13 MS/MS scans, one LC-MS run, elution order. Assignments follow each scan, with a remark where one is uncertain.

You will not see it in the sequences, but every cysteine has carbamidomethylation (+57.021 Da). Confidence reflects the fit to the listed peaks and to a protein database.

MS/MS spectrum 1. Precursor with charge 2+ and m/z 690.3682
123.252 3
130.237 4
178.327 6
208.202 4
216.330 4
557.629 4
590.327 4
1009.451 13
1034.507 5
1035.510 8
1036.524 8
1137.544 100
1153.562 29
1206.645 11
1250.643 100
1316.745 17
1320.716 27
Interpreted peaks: 1250.643 -> c11, 1137.544 -> c10, 1153.562 -> y10, 1009.451 -> z9, 1036.524 -> c9, 1035.510 -> c9-H
Call: IIKTPM[Oxidation]DM[Oxidation]GTIK
Confidence: 0.90

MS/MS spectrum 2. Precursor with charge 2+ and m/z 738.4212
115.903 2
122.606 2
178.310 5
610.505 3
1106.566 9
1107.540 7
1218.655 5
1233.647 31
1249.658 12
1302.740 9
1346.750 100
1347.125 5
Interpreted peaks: 1346.750 -> c12, 1233.647 -> z11, 1249.658 -> y11, 1106.566 -> z10+H, 1218.655 -> c11
Call: IIKTPMDMGTIKK
Confidence: 0.90

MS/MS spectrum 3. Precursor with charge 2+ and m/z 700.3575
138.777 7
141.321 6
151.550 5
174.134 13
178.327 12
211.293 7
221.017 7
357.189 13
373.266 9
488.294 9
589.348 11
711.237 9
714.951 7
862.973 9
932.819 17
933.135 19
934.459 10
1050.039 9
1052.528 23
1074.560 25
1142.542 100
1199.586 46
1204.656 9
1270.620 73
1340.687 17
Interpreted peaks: 1142.542 -> z9, 1270.620 -> c10, 1199.586 -> c9, 1052.528 -> c8
Call: LQDVFEM[Oxidation]RFAK
Confidence: 0.90

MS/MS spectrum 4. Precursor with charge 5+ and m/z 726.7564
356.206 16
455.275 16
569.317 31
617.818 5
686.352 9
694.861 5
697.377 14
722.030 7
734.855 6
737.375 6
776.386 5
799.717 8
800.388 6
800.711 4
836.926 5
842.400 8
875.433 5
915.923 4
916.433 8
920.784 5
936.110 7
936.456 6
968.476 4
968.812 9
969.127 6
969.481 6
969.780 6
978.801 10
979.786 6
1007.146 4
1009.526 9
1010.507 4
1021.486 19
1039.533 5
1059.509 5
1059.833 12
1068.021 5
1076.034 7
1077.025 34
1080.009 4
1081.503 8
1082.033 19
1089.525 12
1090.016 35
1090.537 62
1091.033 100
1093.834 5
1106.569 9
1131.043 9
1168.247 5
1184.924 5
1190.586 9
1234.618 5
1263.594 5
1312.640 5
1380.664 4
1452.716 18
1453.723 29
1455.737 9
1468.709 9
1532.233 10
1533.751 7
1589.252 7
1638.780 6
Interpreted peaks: 569.317 -> z5, 1082.033 -> z19 2+, 1021.486 -> c27 3+, 455.275 -> z4, 356.206 -> z3, 697.377 -> z6, 978.801 -> c26 3+, 1106.569 -> z10, 1468.709 -> c13, 686.352 -> z12 2+, 1009.526 -> c9, 916.433 -> c16 2+ isotope, 799.717 -> c21 3+, 842.400 -> c15 2+, 936.110 -> c25 3+, 734.855 -> c13 2+, 1234.618 -> z11, 617.818 -> z11 2+, 1059.509 -> c28 3+, 836.926 -> z15 2+, 1080.009 -> c19 2+, 915.923 -> c16 2+, 1007.146 -> z26 3+
Call: EAPSPLM[Oxidation]IHSPQM[Oxidation]SQFQSLTHQSPPQQNVQPK
Confidence: 0.90

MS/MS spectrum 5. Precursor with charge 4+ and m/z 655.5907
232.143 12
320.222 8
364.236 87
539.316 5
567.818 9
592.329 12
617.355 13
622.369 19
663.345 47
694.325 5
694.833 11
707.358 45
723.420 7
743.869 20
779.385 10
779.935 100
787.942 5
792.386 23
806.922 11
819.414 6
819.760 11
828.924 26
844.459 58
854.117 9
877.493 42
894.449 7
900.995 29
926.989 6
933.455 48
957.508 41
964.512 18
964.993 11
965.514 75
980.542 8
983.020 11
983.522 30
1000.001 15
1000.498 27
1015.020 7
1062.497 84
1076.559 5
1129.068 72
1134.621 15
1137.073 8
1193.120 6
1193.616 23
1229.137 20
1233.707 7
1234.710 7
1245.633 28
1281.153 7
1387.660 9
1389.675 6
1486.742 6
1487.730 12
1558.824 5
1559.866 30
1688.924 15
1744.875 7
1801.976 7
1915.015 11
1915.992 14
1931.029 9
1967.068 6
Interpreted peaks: 779.935 -> z16 2+, 364.236 -> c3, 1062.497 -> c9, 1129.068 -> z22 2+, 844.459 -> z17 2+, 933.455 -> c8, 707.358 -> c6, 877.493 -> z9, 957.508 -> z19 2+, 1559.866 -> z16+H, 1245.633 -> c24 2+, 1000.498 -> c19 2+ isotope, 828.924 -> c15 2+, 743.869 -> c13 2+, 622.369 -> z6, 1000.001 -> c19 2+, 1688.924 -> z17+H, 1134.621 -> z12, 617.355 -> z13 2+, 232.143 -> z2, 592.329 -> c5, 1915.015 -> z19+H, 779.385 -> c14 2+, 1387.660 -> c12, 567.818 -> z12 2+, 980.542 -> y10, 1234.710 -> z13+H, 1015.020 -> z20 2+, 1233.707 -> z13, 819.414 -> z24 3+, 1486.742 -> c13, 1193.120 -> z23 2+, 694.325 -> c12 2+
Call: FAKMPDEPEEPVVAVSSPAVPPPTK
Confidence: 0.99

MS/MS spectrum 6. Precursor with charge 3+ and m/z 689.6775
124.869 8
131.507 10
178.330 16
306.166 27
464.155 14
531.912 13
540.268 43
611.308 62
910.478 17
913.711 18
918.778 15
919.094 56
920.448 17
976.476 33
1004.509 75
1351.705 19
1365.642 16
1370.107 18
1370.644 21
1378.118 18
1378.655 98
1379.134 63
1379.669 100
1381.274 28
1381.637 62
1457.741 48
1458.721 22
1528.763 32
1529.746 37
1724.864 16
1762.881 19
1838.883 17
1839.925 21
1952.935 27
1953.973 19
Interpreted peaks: 611.308 -> z5, 1457.741 -> c13, 540.268 -> z4, 976.476 -> z17 2+, 1528.763 -> c14, 1952.935 -> z17+H, 306.166 -> z2, 1762.881 -> c16, 1724.864 -> y15
Call: VNEISVEVDSDPRAAYFR
Confidence: 0.60

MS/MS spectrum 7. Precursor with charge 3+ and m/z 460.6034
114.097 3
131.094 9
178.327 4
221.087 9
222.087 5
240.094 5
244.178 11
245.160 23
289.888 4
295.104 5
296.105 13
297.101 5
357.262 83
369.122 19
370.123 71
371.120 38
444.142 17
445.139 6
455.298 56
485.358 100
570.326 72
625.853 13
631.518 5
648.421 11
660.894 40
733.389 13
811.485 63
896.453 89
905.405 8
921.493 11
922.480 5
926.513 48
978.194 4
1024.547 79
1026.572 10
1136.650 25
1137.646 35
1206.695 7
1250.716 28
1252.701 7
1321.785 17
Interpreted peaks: 485.358 -> z4, 896.453 -> c7, 357.262 -> z3, 1024.547 -> c8, 570.326 -> c5, 811.485 -> z6, 455.298 -> c4, 926.513 -> z7, 1137.646 -> z9 isotope, 1250.716 -> c10, 1136.650 -> z9, 245.160 -> c2, 733.389 -> c6, 244.178 -> z2, 648.421 -> z5, 131.094 -> z1
Call: LNLPDYYKIIK
Confidence: 0.99

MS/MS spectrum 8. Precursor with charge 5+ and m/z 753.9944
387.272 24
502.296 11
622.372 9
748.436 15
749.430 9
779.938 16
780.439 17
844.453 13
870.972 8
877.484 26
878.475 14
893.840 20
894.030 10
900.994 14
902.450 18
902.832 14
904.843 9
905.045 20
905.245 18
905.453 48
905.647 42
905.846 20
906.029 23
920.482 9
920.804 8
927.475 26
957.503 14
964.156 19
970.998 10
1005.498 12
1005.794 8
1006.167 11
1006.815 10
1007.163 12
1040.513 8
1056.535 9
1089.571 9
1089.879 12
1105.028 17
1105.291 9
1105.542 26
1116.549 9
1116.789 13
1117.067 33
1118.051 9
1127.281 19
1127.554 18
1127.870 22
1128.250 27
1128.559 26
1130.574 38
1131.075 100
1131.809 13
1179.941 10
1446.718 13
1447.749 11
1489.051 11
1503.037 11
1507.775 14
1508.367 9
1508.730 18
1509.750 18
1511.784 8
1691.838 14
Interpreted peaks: 877.484 -> c7, 927.475 -> c15 2+, 387.272 -> c3, 964.156 -> c25 3+, 1127.554 -> z31 3+, 780.439 -> z16 2+ isotope, 1105.028 -> c18 2+, 779.938 -> z16 2+, 748.436 -> c6, 957.503 -> z19 2+, 844.453 -> z17 2+, 1007.163 -> z28 3+, 502.296 -> c4, 920.482 -> z26 3+, 622.372 -> z6, 1040.513 -> c17 2+
Call: KLQDVFEMRFAKMPDEPEEPVVAVSSPAVPPPTK
Confidence: 0.90

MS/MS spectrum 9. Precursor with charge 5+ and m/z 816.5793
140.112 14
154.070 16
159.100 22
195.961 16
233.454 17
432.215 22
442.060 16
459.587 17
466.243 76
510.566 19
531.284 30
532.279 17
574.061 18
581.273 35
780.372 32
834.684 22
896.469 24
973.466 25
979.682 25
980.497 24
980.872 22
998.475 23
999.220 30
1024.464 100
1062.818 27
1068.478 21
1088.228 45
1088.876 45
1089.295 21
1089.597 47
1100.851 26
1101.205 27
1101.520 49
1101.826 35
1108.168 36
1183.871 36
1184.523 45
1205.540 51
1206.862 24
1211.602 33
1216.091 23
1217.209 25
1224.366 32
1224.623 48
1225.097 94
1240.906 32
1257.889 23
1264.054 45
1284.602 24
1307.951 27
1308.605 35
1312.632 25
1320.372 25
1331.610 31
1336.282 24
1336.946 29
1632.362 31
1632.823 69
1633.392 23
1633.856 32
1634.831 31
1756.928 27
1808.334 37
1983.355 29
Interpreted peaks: 1024.464 -> z17 2+, 466.243 -> c3, 1205.540 -> z31 3+, 1184.523 -> c10, 1183.871 -> c29 3+, 581.273 -> c4, 780.372 -> c6, 531.284 -> z5, 1307.951 -> c33 3+, 1100.851 -> z28 3+, 973.466 -> c16 2+, 896.469 -> z8, 159.100 -> z1, 432.215 -> z4
Call: EYRDAQEFGADVRLMFSNCYKYNPPDHEVVAMAR
Confidence: 0.90

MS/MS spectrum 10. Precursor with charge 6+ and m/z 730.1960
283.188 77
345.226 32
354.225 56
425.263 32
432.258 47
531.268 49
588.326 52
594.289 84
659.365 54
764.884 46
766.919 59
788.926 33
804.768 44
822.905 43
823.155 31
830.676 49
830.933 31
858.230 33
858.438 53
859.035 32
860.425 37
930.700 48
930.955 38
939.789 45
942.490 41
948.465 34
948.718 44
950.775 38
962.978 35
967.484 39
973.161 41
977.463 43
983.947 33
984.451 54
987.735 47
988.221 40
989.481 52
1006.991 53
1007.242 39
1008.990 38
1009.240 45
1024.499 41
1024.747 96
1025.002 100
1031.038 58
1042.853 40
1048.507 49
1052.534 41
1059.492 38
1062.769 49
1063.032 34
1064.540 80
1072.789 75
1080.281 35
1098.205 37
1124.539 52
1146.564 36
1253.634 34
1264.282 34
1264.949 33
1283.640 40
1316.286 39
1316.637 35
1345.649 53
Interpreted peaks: 594.289 -> z10 2+, 283.188 -> c2, 354.225 -> c3, 659.365 -> c6, 984.451 -> z16 2+ isotope, 588.326 -> c5, 432.258 -> z4, 764.884 -> z13 2+, 942.490 -> c8, 983.947 -> z16 2+, 788.926 -> c13 2+, 345.226 -> z3, 425.263 -> c4
Call: KHAAYAWPFYKPVDVEALGLHDYCDIIKHPMDM[Oxidation]STIK
Confidence: 0.55
Competing matches: KHAAYAWPFYKPVDVEALGLHDYCDIIKHPM[Oxidation]DMSTIK 0.35
Too few site-determining ions to place the modification firmly.

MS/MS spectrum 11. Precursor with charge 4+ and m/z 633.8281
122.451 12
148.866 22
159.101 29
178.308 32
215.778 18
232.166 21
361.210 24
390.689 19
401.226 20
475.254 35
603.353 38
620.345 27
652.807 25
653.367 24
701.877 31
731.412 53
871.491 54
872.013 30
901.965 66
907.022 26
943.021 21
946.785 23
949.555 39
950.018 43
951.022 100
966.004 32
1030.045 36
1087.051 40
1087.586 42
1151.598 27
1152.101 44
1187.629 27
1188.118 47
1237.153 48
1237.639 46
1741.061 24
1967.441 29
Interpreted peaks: 901.965 -> z14 2+, 731.412 -> c6, 1188.118 -> c19 2+, 1152.101 -> z18 2+ isotope, 1087.051 -> z17 2+, 603.353 -> c5, 1030.045 -> z16 2+, 475.254 -> c4, 966.004 -> z15 2+, 701.877 -> z10 2+, 159.101 -> z1, 620.345 -> z9 2+, 1151.598 -> z18 2+, 361.210 -> c3, 232.166 -> c2
Call: TIENKQDAVDYLTWTFLYRR
Confidence: 0.90

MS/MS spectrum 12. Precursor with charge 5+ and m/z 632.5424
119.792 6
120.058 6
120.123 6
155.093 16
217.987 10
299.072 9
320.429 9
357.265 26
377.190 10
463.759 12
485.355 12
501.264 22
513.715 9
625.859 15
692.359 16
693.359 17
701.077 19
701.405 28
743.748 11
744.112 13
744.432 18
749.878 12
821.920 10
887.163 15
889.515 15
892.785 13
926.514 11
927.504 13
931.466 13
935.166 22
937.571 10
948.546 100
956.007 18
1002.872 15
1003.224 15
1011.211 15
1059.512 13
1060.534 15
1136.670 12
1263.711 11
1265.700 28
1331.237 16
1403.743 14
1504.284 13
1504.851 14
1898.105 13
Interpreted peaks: 357.265 -> z3, 501.264 -> c4, 935.166 -> c23 3+, 701.077 -> z18 3+, 155.093 -> c1, 692.359 -> c11 2+, 625.859 -> z10 2+, 887.163 -> z22 3+, 1059.512 -> c8, 931.466 -> c7, 463.759 -> z7 2+, 1136.670 -> z9, 485.355 -> z4, 749.878 -> c12 2+, 926.514 -> z7, 743.748 -> z19 3+
Call: HQFAWPFQQPVDAVKLNLPDYYKIIK
Confidence: 0.90

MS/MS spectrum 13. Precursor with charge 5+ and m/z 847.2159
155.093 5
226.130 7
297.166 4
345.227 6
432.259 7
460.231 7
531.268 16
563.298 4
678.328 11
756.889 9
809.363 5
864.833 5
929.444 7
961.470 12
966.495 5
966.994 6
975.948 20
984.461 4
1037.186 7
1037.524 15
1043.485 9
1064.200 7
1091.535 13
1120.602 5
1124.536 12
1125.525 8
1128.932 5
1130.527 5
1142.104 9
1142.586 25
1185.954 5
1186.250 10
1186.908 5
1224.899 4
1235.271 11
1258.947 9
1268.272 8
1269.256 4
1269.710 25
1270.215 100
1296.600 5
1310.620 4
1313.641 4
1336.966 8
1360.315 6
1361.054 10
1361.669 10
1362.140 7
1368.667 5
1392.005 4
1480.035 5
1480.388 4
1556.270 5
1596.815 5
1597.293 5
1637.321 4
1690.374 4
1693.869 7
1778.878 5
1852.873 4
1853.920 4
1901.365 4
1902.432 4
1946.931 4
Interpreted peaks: 975.948 -> z16 2+, 531.268 -> c5, 1037.524 -> z27 3+ isotope, 1091.535 -> z28 3+, 961.470 -> c8, 1124.536 -> c9, 678.328 -> z6, 756.889 -> z13 2+, 1142.104 -> c20 2+, 1043.485 -> z9, 1064.200 -> c27 3+, 460.231 -> c4, 226.130 -> c2, 1037.186 -> z27 3+, 432.259 -> z4, 345.227 -> z3, 1360.315 -> z35 3+, 155.093 -> c1, 809.363 -> z7, 563.298 -> z5, 297.166 -> c3
Call: HAAYAWPFYKPVDVEALGLHDYCDIIKHPMDMSTIK
Confidence: 0.90

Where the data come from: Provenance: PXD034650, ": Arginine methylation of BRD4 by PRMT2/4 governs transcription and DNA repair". Sample from Homo sapiens. The sample: strain: HEK293T; material: Myc-BRD4 immunoprecipitate gel band; genotype: overexpression of Myc-BRD4. Proteins were subjected to digestion with trypsin. Instrument and fragmentation method: Orbitrap Fusion Lumos, ETD.